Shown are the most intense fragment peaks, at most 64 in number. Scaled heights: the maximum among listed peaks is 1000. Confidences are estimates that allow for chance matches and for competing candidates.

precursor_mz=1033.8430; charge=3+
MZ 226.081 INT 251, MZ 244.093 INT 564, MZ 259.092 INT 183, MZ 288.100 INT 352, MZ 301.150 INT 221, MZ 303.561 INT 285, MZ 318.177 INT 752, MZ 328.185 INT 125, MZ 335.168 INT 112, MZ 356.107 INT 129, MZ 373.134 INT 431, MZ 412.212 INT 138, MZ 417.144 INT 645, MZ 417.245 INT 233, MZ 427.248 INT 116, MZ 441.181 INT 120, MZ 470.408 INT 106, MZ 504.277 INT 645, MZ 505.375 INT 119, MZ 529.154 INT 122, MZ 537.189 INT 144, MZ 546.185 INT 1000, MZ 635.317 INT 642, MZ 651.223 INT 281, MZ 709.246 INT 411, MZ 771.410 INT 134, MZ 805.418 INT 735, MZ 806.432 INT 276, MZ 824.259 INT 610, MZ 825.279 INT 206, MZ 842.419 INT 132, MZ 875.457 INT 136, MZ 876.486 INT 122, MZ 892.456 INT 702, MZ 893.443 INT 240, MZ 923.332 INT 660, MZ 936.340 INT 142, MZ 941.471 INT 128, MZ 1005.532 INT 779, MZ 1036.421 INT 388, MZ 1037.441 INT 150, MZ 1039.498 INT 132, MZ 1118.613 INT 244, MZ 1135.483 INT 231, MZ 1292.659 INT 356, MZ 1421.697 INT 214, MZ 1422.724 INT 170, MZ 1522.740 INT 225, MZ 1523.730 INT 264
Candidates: {"(ac)-MDEEYDVIVLGTGLTEC(pam)ILSGIMSVNGK": "good, 90%"}
Chemical formula: C133H219N31O47S3 | Bonds covered: 11 of 27 | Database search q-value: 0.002 | Neutral mass: 3098.507 Da | Stretches of unproven order: M1-L14, G21-I22, N26-K28
Ion assignments:
MZ 226.081 INT 251 (?), MZ 244.093 INT 564 (?), MZ 259.092 INT 183 (?), MZ 288.100 INT 352 (?), MZ 301.150 INT 221 (y3-NH3), MZ 303.561 INT 285 (?), MZ 318.177 INT 752 (y3), MZ 328.185 INT 125 (int(DVI)), MZ 335.168 INT 112 (?), MZ 356.107 INT 129 (?), MZ 373.134 INT 431 (?), MZ 412.212 INT 138 (?), MZ 417.144 INT 645 (?), MZ 417.245 INT 233 (y4), MZ 427.248 INT 116 (?), MZ 441.181 INT 120 (?), MZ 470.408 INT 106 (?), MZ 504.277 INT 645 (y5), MZ 505.375 INT 119 (?), MZ 529.154 INT 122 (b4-H2O), MZ 537.189 INT 144 (?), MZ 546.185 INT 1000 (?), MZ 635.317 INT 642 (y6), MZ 651.223 INT 281 (?), MZ 709.246 INT 411 (?), MZ 771.410 INT 134 (?), MZ 805.418 INT 735 (y8), MZ 806.432 INT 276 (?), MZ 824.259 INT 610 (?), MZ 825.279 INT 206 (?), MZ 842.419 INT 132 (?), MZ 875.457 INT 136 (?), MZ 876.486 INT 122 (?), MZ 892.456 INT 702 (y9), MZ 893.443 INT 240 (?), MZ 923.332 INT 660 (?), MZ 936.340 INT 142 (?), MZ 941.471 INT 128 (?), MZ 1005.532 INT 779 (y10), MZ 1036.421 INT 388 (?), MZ 1037.441 INT 150 (?), MZ 1039.498 INT 132 (?), MZ 1118.613 INT 244 (y11), MZ 1135.483 INT 231 (?), MZ 1292.659 INT 356 (y12), MZ 1421.697 INT 214 (y13), MZ 1422.724 INT 170 (?), MZ 1522.740 INT 225 (y14), MZ 1523.730 INT 264 (?)

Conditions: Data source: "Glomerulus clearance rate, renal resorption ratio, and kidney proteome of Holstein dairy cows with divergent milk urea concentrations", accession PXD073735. Sample organism: Bos taurus. Recorded for this sample: strain: German Holstein; material: kidney cortex and medulla; medium: total mixed ration, 15% crude protein. Proteolysis was carried out with trypsin. What were the spectra measured on? Q Exactive HF.